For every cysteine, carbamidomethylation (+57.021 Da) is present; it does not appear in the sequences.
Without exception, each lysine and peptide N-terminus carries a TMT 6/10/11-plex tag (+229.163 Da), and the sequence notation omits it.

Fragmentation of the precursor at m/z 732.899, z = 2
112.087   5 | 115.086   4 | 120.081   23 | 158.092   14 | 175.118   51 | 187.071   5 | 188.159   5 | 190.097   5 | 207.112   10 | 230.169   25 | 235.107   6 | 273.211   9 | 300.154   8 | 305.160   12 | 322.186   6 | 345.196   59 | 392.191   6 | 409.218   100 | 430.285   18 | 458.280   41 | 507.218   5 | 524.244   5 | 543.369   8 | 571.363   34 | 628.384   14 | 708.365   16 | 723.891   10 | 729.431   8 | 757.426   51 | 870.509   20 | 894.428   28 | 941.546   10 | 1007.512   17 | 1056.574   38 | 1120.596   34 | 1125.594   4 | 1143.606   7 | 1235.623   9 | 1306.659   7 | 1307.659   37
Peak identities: 175.118 y1 +R | 322.186 y2 +F | 409.218 y3 +S | 524.244 y4 +D | 708.365 y6 +LA | 894.428 y8 +GE | 1007.512 y9 +I | 1120.596 y10 +L | 345.196 b1 +D | 458.280 b2 +L | 571.363 b3 +I | 628.384 b4 +G | 757.426 b5 +E | 870.509 b6 +L | 941.546 b7 +A | 1056.574 b8 +D | 1143.606 b9 +S | 158.092 y1-17 | 305.160 y2-17 | 392.191 y3-17 | 507.218 y4-17 | 1125.594 b9-18 | 430.285 a2 | 543.369 a3 | 729.431 a5 | 723.891 precursor-18^2 | 187.071 internal-GE | 207.112 internal-SF-28 | 235.107 internal-SF | 300.154 internal-IGE | 112.087 imm R-17 | 120.081 imm F | 230.169 cleaved tag
Best candidate: DLIGELADSFR 0.99
Mods: only the fixed ones
Chemical formula: C62[13C]4H106N15[15N]O21
Calculated mass: 1463.7823 Da
Intensity explained: 90%
Cleavages seen: 10 of 10
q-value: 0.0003
From protein: alpha-L-fucosidase (NEMVEDRAFT_v1g198796, A7RLD1)
Protein positions: 152-162
Protein's organism: Nematostella vectensis

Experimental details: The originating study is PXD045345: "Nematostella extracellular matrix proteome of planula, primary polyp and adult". Material from Nematostella vectensis was analysed. Sample conditions: material: decellularized mesoglea (extracellular matrix). Enzyme used for proteolysis: trypsin. Spectra were acquired on Q Exactive.